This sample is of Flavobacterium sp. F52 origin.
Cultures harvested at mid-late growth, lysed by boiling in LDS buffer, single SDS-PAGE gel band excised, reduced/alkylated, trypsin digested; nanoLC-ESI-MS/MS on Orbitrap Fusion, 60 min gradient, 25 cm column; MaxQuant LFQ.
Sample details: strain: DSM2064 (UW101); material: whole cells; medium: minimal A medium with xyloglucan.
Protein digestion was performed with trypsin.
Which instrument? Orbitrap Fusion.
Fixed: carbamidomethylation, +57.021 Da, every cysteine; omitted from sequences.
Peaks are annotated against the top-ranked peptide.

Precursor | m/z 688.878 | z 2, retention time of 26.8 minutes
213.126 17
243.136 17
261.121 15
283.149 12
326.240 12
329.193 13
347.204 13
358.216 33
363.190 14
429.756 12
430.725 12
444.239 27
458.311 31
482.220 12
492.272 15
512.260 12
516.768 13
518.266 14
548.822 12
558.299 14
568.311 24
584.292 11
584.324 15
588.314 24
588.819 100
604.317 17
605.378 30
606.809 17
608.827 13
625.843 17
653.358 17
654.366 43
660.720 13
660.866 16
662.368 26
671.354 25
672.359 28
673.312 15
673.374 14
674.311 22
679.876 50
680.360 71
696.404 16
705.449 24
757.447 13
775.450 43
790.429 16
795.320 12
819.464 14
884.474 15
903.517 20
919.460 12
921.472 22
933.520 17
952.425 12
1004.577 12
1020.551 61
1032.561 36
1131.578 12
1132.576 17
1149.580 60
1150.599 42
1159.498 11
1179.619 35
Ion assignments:
444.239: b4
458.311: y4
558.299: b5
605.378: y5
673.312: b6
679.876: p-H2O 2+
680.360: p-NH3 2+
819.464: y7
919.460: b8
933.520: y8
1020.551: y9
1131.578: y10-H2O
1132.576: y10-NH3
1149.580: y10
Best candidate: KVESNDVFVAIR (confident)
Formula: C61H101N17O19; Calculated mass: 1375.7460 Da; Cleavages seen: 7 of 11; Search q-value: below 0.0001